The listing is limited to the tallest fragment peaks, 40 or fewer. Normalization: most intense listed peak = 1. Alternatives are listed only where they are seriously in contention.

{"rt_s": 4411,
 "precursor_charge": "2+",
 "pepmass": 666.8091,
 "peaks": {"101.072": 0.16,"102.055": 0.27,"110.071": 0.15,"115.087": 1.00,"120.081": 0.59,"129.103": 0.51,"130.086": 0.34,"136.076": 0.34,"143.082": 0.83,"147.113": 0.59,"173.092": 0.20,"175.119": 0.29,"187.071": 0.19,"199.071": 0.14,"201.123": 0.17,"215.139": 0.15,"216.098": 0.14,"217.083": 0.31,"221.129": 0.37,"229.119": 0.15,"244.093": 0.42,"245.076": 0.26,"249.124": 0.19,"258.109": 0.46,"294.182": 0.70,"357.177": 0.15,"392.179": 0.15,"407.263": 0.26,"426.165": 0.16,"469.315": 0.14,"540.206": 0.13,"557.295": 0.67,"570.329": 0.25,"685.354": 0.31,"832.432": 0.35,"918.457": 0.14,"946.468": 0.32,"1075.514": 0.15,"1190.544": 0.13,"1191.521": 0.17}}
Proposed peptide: AADENFDYLFK - 99%
Mods: none | Matched intensity: 73% | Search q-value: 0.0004 | Species: Homo sapiens
Peak identities: 115.087 a2+ | 143.082 b2+ | 294.182 y2+ | 120.081 immonium F | 147.113 y1+ | 129.103 y1-H2O+ | 258.109 b3+ | 244.093 internal EN | 832.432 y6+ | 136.076 immonium Y | 130.086 y1-NH3+ | 946.468 y7+ | 685.354 y5+ | 217.083 internal DE-CO | 102.055 immonium E | 245.076 internal DE | 407.263 y3+ | 570.329 y4+ | 187.071 internal AD | 426.165 internal FDY | 1075.514 y8+ | 216.098 internal EN-CO | 540.206 internal NFDY | 1190.544 y9+

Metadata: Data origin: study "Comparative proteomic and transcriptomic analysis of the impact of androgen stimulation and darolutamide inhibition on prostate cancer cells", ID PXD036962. The sample was sourced from Homo sapiens. Conditions of this sample: strain: VCaP; material: prostate cancer cell line. The proteins had been digested by trypsin. Spectra were recorded on Q Exactive Plus using HCD fragmentation.